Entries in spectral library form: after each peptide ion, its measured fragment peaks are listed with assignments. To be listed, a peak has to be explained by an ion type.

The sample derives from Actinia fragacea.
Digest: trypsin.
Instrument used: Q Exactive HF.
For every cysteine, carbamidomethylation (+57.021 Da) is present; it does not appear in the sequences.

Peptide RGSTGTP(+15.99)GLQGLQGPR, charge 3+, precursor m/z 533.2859
101.071 17 (Imm-Q)
171.076 26 (internal-P(+15.99)G)
175.118 26 (y1)
284.159 13 (internal-P(+15.99)GL)
312.165 10 (y3-NH3)
329.192 33 (y3)
365.676 7 (b8^2)
412.218 14 (internal-P(+15.99)GLQ)
457.248 30 (y4)
459.228 15 (b5)
469.237 7 (internal-P(+15.99)GLQG)
519.786 24 (y10^2)
542.265 18 (b6-H2O)
560.276 57 (b6)
570.332 10 (y5)
627.354 100 (y6)
702.348 11 (a8)
730.343 85 (b8)
738.387 20 (y7-NH3)
755.412 54 (y7)
815.433 23 (a9)
843.427 36 (b9)
925.518 14 (y9)
1028.507 9 (b11)
Est. probability: 0.90

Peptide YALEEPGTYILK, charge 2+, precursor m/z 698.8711
102.055 23 (Imm-E)
129.102 63 (y1-H2O)
136.075 77 (Imm-Y)
147.112 25 (y1)
207.112 47 (a2)
235.107 65 (b2)
260.196 10 (y2)
314.169 14 (internal-ALE)
348.191 10 (b3)
372.174 9 (internal-LEE)
373.278 13 (y3)
419.189 13 (internal-PGTY)
532.275 11 (internal-PGTYI)
645.357 10 (internal-PGTYIL)
791.462 100 (y7)
920.501 19 (y8)
1049.542 26 (y9)
1162.626 21 (y10)
Est. probability: 0.99